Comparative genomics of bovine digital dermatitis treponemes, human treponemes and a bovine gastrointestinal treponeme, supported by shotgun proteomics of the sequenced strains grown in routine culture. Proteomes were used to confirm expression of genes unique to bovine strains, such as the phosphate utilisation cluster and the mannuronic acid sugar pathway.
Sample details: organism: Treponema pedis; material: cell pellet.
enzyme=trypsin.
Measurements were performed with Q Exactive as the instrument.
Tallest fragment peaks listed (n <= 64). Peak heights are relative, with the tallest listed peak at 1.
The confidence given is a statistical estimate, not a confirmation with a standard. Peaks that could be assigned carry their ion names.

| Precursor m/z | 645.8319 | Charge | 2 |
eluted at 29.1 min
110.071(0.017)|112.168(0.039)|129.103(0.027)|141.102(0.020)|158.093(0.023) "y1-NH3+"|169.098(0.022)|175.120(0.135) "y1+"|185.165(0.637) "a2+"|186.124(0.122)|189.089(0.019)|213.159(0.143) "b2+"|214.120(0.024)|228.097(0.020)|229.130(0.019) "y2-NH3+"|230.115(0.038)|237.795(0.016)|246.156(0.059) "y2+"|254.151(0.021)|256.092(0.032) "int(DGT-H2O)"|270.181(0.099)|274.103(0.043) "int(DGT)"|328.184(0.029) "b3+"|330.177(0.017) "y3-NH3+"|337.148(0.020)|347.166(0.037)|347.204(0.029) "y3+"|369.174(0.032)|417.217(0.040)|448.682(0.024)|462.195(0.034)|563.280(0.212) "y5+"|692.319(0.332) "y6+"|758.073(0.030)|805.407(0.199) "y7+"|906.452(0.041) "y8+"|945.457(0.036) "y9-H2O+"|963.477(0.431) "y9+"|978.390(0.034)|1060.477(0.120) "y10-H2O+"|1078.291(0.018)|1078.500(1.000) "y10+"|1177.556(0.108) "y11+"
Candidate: IVDGTIESETAR (0.99)
Matched intensity: 83%
Cleavages seen: 10 of 11